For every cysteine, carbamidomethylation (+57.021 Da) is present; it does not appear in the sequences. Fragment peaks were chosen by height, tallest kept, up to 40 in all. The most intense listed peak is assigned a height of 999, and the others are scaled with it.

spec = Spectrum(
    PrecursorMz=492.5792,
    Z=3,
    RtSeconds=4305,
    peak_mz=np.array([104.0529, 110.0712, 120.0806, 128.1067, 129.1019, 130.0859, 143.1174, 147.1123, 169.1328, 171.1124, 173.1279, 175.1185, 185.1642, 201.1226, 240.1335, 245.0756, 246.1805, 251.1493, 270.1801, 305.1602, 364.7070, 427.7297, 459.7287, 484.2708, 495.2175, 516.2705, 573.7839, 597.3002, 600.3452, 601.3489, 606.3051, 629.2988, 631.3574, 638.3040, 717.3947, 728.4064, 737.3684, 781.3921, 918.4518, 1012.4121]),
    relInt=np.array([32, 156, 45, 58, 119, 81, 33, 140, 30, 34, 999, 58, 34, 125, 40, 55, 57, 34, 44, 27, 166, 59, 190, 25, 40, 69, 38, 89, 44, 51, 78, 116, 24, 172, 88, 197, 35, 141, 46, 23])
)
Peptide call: SIEDIHGLM(ox)SMVK
How sure: leaning, 75%
Competing matches: SIEDIHGLMSM(ox)VK - doubtful, 25%
These differ only in where the modification sits.
Observed mass: 1474.716 Da
Explained peaks for the first candidate:
mz,ion
173.1279,a2
459.7287,y8++
638.3040,y11++
110.0712,immonium H
781.3921,y7
147.1123,y1
201.1226,b2
129.1019,y1-H2O
629.2988,y11-H2O++
717.3947,y7-CH4SO
130.0859,y1-NH3
606.3051,y11-CH4SO++
516.2705,y9++
427.7297,y8-CH4SO++
246.1805,y2
245.0756,ED internal
918.4518,y8
495.2175,EDIH internal
573.7839,y10++
251.1493,IH internal
171.1124,GL internal
143.1174,GL-CO internal
104.0529,immonium M
484.2708,y9-CH4SO++

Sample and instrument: Organism of origin: Marchantia polymorpha. Sample conditions: run type: fraction series; material: thallus with rhizoids; pooled conditions: Tak-1, Tak-2, Mpfer-1, Mpmri-1; extract: strong cation exchange fractionation; fraction: SCX fraction 8. The peptides come from proteins digested with trypsin. The fragmentation method was HCD, and the measurements were made on Q Exactive Plus.